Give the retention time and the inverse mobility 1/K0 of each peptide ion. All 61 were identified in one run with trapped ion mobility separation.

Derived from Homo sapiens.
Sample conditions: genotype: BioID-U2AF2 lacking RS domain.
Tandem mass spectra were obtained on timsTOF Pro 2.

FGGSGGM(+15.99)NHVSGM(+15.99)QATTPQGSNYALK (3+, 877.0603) RT 43.5 min; 1/K0 = 0.997
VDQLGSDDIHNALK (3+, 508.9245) RT 51.5 min; 1/K0 = 0.824
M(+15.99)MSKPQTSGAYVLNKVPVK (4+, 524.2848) RT 49.5 min; 1/K0 = 0.926
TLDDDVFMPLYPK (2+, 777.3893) RT 86.0 min; 1/K0 = 1.051
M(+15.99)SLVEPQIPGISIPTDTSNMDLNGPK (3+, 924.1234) RT 90.6 min; 1/K0 = 1.061
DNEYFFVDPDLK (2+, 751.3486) RT 83.3 min; 1/K0 = 1.031
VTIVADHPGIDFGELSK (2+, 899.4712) RT 71.8 min; 1/K0 = 1.185
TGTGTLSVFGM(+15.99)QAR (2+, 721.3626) RT 58.3 min; 1/K0 = 1.026
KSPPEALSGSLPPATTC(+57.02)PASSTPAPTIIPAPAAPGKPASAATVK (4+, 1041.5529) RT 72.3 min; 1/K0 = 1.193
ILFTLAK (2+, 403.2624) RT 64.0 min; 1/K0 = 0.773
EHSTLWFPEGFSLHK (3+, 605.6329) RT 74.2 min; 1/K0 = 0.901
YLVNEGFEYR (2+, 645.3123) RT 61.0 min; 1/K0 = 0.970
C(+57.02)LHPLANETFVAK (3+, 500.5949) RT 52.5 min; 1/K0 = 0.844
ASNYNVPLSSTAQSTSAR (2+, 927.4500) RT 49.6 min; 1/K0 = 1.127
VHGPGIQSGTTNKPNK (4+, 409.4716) RT 25.5 min; 1/K0 = 0.778
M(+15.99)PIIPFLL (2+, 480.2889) RT 105.4 min; 1/K0 = 0.825
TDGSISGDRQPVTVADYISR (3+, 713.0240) RT 60.9 min; 1/K0 = 0.913
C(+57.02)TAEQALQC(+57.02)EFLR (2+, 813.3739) RT 70.5 min; 1/K0 = 1.057
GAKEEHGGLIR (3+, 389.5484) RT 34.6 min; 1/K0 = 0.792
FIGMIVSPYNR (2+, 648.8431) RT 72.3 min; 1/K0 = 0.982
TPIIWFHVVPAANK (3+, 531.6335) RT 76.5 min; 1/K0 = 0.880
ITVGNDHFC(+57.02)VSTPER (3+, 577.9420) RT 56.0 min; 1/K0 = 0.851
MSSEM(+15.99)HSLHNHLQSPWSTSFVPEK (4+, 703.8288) RT 57.5 min; 1/K0 = 0.938
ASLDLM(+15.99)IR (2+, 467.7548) RT 58.0 min; 1/K0 = 0.851
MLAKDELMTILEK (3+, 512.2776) RT 77.9 min; 1/K0 = 0.835
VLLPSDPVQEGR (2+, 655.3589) RT 59.4 min; 1/K0 = 0.969
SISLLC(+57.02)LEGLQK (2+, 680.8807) RT 80.8 min; 1/K0 = 0.983
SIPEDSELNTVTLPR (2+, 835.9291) RT 68.5 min; 1/K0 = 1.120
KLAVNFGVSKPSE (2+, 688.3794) RT 52.4 min; 1/K0 = 1.003
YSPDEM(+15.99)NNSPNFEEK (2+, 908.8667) RT 42.6 min; 1/K0 = 1.114
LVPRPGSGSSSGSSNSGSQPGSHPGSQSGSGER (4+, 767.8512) RT 25.4 min; 1/K0 = 0.933
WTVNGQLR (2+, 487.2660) RT 48.3 min; 1/K0 = 0.855
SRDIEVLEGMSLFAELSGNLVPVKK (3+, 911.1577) RT 101.4 min; 1/K0 = 1.182
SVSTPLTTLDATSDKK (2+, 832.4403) RT 53.9 min; 1/K0 = 1.124
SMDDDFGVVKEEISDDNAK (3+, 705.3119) RT 67.3 min; 1/K0 = 0.913
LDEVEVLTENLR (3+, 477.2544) RT 78.1 min; 1/K0 = 0.827
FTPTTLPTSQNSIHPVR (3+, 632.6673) RT 56.5 min; 1/K0 = 0.916
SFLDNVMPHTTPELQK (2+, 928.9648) RT 74.4 min; 1/K0 = 1.153
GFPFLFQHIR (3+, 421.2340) RT 77.8 min; 1/K0 = 0.782
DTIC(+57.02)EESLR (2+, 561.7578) RT 43.2 min; 1/K0 = 0.905
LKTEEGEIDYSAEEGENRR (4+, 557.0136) RT 39.6 min; 1/K0 = 0.885
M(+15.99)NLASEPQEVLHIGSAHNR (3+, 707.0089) RT 56.6 min; 1/K0 = 0.989
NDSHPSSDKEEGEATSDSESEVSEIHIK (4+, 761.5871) RT 45.6 min; 1/K0 = 1.004
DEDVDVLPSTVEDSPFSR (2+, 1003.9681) RT 81.3 min; 1/K0 = 1.172
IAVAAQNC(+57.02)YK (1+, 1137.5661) RT 36.2 min; 1/K0 = 1.422
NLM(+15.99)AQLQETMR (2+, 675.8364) RT 57.8 min; 1/K0 = 0.984
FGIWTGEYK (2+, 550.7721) RT 66.0 min; 1/K0 = 0.886
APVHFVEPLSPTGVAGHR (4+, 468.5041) RT 57.4 min; 1/K0 = 0.818
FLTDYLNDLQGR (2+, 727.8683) RT 82.2 min; 1/K0 = 1.034
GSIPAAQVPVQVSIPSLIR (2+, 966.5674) RT 90.9 min; 1/K0 = 1.176
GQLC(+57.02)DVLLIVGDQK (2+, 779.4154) RT 84.1 min; 1/K0 = 1.073
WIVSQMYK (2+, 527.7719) RT 61.2 min; 1/K0 = 0.883
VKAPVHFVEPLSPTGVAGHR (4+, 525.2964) RT 55.8 min; 1/K0 = 0.924
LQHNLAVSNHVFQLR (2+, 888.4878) RT 56.1 min; 1/K0 = 1.206
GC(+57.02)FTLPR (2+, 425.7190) RT 50.4 min; 1/K0 = 0.810
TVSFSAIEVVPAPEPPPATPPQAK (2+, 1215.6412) RT 82.3 min; 1/K0 = 1.305
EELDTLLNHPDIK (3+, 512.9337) RT 65.3 min; 1/K0 = 0.830
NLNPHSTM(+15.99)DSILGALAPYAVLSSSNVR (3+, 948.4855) RT 91.6 min; 1/K0 = 1.027
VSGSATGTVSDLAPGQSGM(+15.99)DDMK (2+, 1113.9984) RT 54.7 min; 1/K0 = 1.240
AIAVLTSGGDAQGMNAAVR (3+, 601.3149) RT 62.3 min; 1/K0 = 0.931
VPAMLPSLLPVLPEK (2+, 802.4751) RT 97.0 min; 1/K0 = 1.089